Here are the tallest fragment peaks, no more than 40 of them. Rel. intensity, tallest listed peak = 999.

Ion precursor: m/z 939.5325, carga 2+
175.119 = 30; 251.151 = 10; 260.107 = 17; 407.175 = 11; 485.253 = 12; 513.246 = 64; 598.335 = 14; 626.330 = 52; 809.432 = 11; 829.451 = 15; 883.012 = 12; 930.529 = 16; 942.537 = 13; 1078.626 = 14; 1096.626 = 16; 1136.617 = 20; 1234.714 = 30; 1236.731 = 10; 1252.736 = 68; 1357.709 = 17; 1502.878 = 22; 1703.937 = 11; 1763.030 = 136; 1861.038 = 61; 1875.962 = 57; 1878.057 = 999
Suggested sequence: DFLHLPTEIVPATLRR
Certainty: 0.90
PTMs: none
Chemical formula: C86H140N24O23
Error: -1.0 ppm
Bonds covered: 5 of 15
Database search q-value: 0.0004
Organism: Nematostella vectensis
Residues the ladder does not order: F2-L3, P6-R15
Ion assignments: y1 175.119, a4 485.253, b4 513.246, a5 598.335, b5 626.330, precursor-18^2+ 930.529, y11-18 1234.714, y11 1252.736, y13 1502.878, b15 1703.937, y15 1763.030, precursor 1878.057

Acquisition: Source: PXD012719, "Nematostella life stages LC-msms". Sample organism: Nematostella vectensis. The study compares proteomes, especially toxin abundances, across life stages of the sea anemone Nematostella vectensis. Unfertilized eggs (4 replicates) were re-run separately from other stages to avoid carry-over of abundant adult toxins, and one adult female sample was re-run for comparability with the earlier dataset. Protease: trypsin. These spectra were measured on Q Exactive. These are deconvoluted peaks, so an ion of higher charge, the precursor included, can appear at its 1+ m/z.